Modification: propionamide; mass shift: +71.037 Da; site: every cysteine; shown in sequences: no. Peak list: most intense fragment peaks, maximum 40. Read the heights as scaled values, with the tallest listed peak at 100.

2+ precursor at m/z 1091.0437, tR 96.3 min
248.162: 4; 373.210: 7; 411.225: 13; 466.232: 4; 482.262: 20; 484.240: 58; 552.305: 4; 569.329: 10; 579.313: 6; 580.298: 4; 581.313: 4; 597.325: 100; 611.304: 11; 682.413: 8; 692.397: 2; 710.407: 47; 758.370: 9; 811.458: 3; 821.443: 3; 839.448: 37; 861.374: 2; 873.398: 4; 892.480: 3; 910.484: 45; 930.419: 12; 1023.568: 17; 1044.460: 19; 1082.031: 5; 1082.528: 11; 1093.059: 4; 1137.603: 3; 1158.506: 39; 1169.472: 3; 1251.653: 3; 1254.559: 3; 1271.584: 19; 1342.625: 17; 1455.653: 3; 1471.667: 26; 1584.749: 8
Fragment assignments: 248.162 y2 +TK; 411.225 y3 +Y; 482.262 y4 +A; 611.304 y5 +E; 758.370 y6 +F; 873.398 y7 +D; 930.419 y8 +G; 1044.460 y9 +N; 1158.506 y10 +N; 1271.584 y11 +I; 1342.625 y12 +A; 1471.667 y13 +E; 1584.749 y14 +I; 484.240 b4; 597.325 b5 +L; 710.407 b6 +I; 839.448 b7 +E; 910.484 b8 +A; 1023.568 b9 +I; 1137.603 b10 +N; 1251.653 b11 +N; 1254.559 y11-NH3; 466.232 b4-H2O; 579.313 b5-H2O; 580.298 b5-NH3; 692.397 b6-H2O; 821.443 b7-H2O; 892.480 b8-H2O; 569.329 a5; 682.413 a6; 811.458 a7; 1082.031 p-H2O 2+; 1082.528 p-NH3 2+
First choice: [Delta:H(2)C(2)]-VTEQLIEAINNGDFEAYTK
Conf.: strong, 90%
Mods: an acetaldehyde adduct on the N-terminus | Theoretical neutral mass: 2180.0637 Da | Share of listed intensity explained: 96% | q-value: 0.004 | Precursor neutral mass: 2180.073 Da

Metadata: Source organism: Homo sapiens. Sample conditions: material: cerebral cortex; clinical group: chronic traumatic encephalopathy; extract: sarkosyl-insoluble fraction. Protease: trypsin. The mass spectrometer used for acquisition was timsTOF Pro.